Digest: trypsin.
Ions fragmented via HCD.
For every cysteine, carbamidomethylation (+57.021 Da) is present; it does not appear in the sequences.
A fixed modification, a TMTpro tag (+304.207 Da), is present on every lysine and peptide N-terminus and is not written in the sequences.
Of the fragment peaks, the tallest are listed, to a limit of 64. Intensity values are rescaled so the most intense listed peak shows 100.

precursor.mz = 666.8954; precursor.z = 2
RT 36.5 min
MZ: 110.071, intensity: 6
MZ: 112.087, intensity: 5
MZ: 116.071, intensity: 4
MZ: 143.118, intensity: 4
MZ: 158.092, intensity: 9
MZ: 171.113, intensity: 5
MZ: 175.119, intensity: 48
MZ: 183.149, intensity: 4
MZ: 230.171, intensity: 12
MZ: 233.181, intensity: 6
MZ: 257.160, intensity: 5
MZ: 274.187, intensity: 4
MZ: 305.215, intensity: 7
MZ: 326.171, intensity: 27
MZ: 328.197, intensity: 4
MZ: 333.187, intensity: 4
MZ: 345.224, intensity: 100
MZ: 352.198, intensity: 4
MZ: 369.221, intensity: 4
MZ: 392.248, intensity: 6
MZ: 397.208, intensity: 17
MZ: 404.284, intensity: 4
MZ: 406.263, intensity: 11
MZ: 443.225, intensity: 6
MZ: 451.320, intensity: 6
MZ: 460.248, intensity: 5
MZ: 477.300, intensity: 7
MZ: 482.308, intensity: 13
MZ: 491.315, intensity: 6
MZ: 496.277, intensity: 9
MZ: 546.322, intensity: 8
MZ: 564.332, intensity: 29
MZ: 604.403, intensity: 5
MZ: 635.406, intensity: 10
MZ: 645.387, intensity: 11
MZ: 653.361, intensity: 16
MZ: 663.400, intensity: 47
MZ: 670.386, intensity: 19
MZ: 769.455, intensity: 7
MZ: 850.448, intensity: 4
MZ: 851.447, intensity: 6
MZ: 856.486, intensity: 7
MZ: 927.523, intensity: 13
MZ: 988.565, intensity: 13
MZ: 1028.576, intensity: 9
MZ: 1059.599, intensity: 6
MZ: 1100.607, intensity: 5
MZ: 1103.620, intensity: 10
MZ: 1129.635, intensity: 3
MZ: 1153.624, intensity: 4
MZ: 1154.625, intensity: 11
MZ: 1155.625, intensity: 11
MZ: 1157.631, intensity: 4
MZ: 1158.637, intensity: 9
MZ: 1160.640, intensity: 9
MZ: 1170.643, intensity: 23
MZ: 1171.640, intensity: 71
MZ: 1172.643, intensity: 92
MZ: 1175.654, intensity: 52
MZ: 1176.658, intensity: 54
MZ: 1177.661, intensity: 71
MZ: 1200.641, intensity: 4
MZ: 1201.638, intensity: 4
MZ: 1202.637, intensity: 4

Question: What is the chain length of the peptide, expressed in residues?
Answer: The peptide is 10 residues long.

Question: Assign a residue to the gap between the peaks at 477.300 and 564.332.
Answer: Gap 87.032: serine (S), residue mass 87.032.

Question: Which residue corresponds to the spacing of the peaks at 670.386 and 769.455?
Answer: The residue mass of valine (V) is 99.068, which matches the gap of 99.069.

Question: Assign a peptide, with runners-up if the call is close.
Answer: TASVPLDAVR
ID confidence: 99%

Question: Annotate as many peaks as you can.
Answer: 175.12 [y1], 274.19 [y2], 345.22 [y3], 460.25 [y4], 670.39 [y6], 769.46 [y7], 856.49 [y8], 927.52 [y9], 406.26 [b1], 477.30 [b2], 564.33 [b3], 663.40 [b4], 988.57 [b7], 1059.60 [b8], 158.09 [y1-NH3], 257.16 [y2-NH3], 328.20 [y3-NH3], 443.23 [y4-NH3], 653.36 [y6-NH3], 546.32 [b3-H2O], 645.39 [b4-H2O], 635.41 [a4], 326.17 [int(PLD)], 397.21 [int(PLDA)], 496.28 [int(PLDAV)], 112.09 [immonium R-NH3], 305.22 [whole tag]

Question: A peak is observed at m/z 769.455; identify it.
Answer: m/z: 769.455 | Ion: y7 | Description: the last 7 residues (VPLDAVR), charge 1+

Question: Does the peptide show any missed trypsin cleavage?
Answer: Missed sites: 0.

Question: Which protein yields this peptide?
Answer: Large ribosomal subunit protein mL38 (MRPL38, Q96DV4), residues 127 to 136.

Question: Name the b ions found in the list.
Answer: b1, b2, b3, b4, b7 and b8.